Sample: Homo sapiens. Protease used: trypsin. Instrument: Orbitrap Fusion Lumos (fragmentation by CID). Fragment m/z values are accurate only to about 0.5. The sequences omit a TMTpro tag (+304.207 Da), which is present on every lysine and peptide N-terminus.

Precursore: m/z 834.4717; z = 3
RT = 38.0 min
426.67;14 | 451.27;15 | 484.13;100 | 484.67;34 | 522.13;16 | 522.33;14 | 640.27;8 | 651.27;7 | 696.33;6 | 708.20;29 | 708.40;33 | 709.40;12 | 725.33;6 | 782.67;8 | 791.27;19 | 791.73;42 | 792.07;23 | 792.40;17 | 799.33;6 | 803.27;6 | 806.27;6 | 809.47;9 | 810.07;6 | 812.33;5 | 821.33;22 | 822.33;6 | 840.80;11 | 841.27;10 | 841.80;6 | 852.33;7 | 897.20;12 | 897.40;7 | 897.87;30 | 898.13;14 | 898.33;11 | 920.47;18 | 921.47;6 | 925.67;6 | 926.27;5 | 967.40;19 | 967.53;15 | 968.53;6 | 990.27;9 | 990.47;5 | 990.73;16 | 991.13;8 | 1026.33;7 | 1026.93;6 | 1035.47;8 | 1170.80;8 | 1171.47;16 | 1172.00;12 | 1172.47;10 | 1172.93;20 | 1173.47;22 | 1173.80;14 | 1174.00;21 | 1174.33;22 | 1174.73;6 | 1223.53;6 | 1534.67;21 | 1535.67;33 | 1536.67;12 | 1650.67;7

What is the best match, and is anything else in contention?
1. KDDPSQSTNVLGEAK, 0.99

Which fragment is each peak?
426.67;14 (b2++) | 451.27;15 (y1) | 484.13;100 (b3++) | 484.67;34 (n/a) | 522.13;16 (y2) | 522.33;14 (n/a) | 640.27;8 (b6++) | 651.27;7 (y3) | 696.33;6 (n/a) | 708.20;29 (n/a) | 708.40;33 (y4) | 709.40;12 (n/a) | 725.33;6 (b8-H2O++) | 782.67;8 (n/a) | 791.27;19 (n/a) | 791.73;42 (b9++) | 792.07;23 (n/a) | 792.40;17 (n/a) | 799.33;6 (n/a) | 803.27;6 (y5-H2O) | 806.27;6 (n/a) | 809.47;9 (n/a) | 810.07;6 (n/a) | 812.33;5 (n/a) | 821.33;22 (y5) | 822.33;6 (y5 isotope) | 840.80;11 (b10++) | 841.27;10 (n/a) | 841.80;6 (n/a) | 852.33;7 (b2) | 897.20;12 (n/a) | 897.40;7 (n/a) | 897.87;30 (b11++) | 898.13;14 (n/a) | 898.33;11 (n/a) | 920.47;18 (y6) | 921.47;6 (y6 isotope) | 925.67;6 (n/a) | 926.27;5 (b12++) | 967.40;19 (b3) | 967.53;15 (n/a) | 968.53;6 (n/a) | 990.27;9 (n/a) | 990.47;5 (n/a) | 990.73;16 (b13++) | 991.13;8 (n/a) | 1026.33;7 (n/a) | 1026.93;6 (n/a) | 1035.47;8 (n/a) | 1170.80;8 (n/a) | 1171.47;16 (n/a) | 1172.00;12 (n/a) | 1172.47;10 (n/a) | 1172.93;20 (n/a) | 1173.47;22 (n/a) | 1173.80;14 (n/a) | 1174.00;21 (n/a) | 1174.33;22 (n/a) | 1174.73;6 (n/a) | 1223.53;6 (n/a) | 1534.67;21 (y12) | 1535.67;33 (n/a) | 1536.67;12 (n/a) | 1650.67;7 (n/a)

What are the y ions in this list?
y1, y2, y3, y4, y5, y6 and y12.

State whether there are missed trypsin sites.
Missed sites: 1, after K1.

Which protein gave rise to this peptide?
Immunoglobulin G-binding protein A (spa, P38507, Staphylococcus aureus), residues 130 to 144.